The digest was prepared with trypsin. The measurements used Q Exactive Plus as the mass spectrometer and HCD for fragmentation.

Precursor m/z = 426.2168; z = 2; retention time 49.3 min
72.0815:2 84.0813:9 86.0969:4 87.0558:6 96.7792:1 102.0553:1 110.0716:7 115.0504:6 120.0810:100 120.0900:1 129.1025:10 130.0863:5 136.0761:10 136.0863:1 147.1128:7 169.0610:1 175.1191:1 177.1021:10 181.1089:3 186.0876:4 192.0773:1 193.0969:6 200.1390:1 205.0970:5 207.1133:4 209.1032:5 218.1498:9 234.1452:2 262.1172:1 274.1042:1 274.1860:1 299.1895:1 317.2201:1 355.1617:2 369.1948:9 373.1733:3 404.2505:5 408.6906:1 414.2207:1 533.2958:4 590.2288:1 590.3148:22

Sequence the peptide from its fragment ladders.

Precursor neutral mass is 850.419 Da (m/z 426.2168, charge state 2+).

y series, reading in from the C-terminus, initial value water plus a proton (19.018):
y1 147.1128: +128.0950 = K
y2 218.1498: +71.0370 = A
y3 317.2201: +99.0703 = V
y4 404.2505: +87.0304 = S
y5 533.2958: +129.0453 = E
y6 590.3148: +57.0190 = G
Step from the final y ion to the whole peptide (MH+): 261.11 = possibly F + N

b-ion ladder, read starting at the N-terminus, from a single proton (1.007):
b(n) 115.0504: +114.0431 = maybe N, or G + G
b(n) 262.1172: +147.0668 = F

These singly charged ions give only part of the sequence: (114.0431 Da)FGESVAK.

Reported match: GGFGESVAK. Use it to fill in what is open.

114.0431 Da is GG, whose residues add up to 114.043.
Calculated mass 850.418 Da; observed 850.419 Da.

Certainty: 0.99
Assigned peaks: 147.1128 y1; 218.1498 y2; 317.2201 y3; 404.2505 y4; 533.2958 y5; 590.3148 y6; 369.1948 y7++; 115.0504 b2; 262.1172 b3; 129.1025 y1-H2O; 130.0863 y1-NH3; 200.1390 y2-H2O; 87.0558 a2; 177.1021 internal-GF-CO; 205.0970 internal-GF; 274.1042 internal-GES; 373.1733 internal-GESV; 72.0815 imm. V; 84.0813 imm. K-NH3; 102.0553 imm. E; 120.0810 imm. F